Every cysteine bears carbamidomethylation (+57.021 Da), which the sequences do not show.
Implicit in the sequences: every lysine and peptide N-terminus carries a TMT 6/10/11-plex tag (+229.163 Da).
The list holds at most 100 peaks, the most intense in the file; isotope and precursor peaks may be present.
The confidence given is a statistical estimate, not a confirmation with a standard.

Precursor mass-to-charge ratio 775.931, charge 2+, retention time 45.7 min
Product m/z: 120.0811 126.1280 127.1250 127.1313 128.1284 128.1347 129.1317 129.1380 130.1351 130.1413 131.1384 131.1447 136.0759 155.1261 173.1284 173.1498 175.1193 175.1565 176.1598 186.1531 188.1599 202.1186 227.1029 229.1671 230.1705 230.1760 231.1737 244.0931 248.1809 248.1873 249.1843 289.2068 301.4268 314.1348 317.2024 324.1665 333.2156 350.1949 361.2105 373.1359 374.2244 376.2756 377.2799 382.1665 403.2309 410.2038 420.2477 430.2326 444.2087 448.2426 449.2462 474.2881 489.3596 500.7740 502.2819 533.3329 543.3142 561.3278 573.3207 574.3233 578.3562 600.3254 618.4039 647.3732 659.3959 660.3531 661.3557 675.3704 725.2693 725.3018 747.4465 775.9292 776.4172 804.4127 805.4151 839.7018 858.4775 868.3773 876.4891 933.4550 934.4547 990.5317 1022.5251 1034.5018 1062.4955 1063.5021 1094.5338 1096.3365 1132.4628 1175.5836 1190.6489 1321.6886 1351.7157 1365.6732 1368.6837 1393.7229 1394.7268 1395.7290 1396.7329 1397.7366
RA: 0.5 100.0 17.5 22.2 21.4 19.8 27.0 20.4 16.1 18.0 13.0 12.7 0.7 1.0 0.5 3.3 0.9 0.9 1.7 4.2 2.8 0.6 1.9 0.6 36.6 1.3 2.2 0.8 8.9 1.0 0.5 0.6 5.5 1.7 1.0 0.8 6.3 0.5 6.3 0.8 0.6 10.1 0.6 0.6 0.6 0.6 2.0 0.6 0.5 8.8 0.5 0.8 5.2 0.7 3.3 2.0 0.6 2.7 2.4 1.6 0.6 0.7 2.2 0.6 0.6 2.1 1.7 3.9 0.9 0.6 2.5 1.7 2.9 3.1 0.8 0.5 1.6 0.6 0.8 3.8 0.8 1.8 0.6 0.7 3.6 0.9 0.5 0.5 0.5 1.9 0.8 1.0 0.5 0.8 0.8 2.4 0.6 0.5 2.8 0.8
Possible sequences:
  MSLNEEEIK	very high
Modifications: only the fixed ones; Molecular formula: C61[13C]8H117N13[15N]2O22S; Intensity explained: 85%; Cleavages seen: 8 of 8; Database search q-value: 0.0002; Protein: Major intrinsically disordered Notch2-binding receptor 1 (Minar1, Q8K3V7); Location: 743-751; Organism: Mus musculus; Observed mass: 1549.847 Da; Stretches of unproven order: none
Ions assigned: 376.2756 -> y1 | 489.3596 -> y2 | 618.4039 -> y3 | 747.4465 -> y4 | 374.2244 -> y4++ | 876.4891 -> y5 | 990.5317 -> y6 | 1190.6489 -> y8 | 361.2105 -> b1 | 448.2426 -> b2 | 561.3278 -> b3 | 675.3704 -> b4 | 804.4127 -> b5 | 933.4550 -> b6 | 1062.4955 -> b7 | 1175.5836 -> b8 | 858.4775 -> y5-H2O | 430.2326 -> b2-H2O | 543.3142 -> b3-H2O | 333.2156 -> a1 | 420.2477 -> a2 | 533.3329 -> a3 | 647.3732 -> a4 | 776.4172 -> a5 | 1034.5018 -> a7 | 775.9292 -> precursor++ | 373.1359 -> int. NEE | 444.2087 -> int. SLNE | 230.1705 -> tag ion | 126.1280 -> reporter | 127.1250 -> reporter | 127.1313 -> reporter | 128.1284 -> reporter | 128.1347 -> reporter | 129.1317 -> reporter | 129.1380 -> reporter | 130.1351 -> reporter | 130.1413 -> reporter | 131.1384 -> reporter | 131.1447 -> reporter | 231.1737 -> tag ion M+1 | 377.2799 -> y1 M+1 | 449.2462 -> b2 M+1 | 805.4151 -> b5 M+1 | 934.4547 -> b6 M+1 | 1063.5021 -> b7 M+1

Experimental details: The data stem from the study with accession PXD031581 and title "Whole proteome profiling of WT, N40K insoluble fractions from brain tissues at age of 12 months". The specimen is from Mus musculus. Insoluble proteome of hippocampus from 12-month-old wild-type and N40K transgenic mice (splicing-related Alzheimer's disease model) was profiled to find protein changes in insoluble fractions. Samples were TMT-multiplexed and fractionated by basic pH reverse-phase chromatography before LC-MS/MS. The digest was prepared with trypsin. The peptide ions were fragmented by HCD; the mass spectrometer was Q Exactive HF.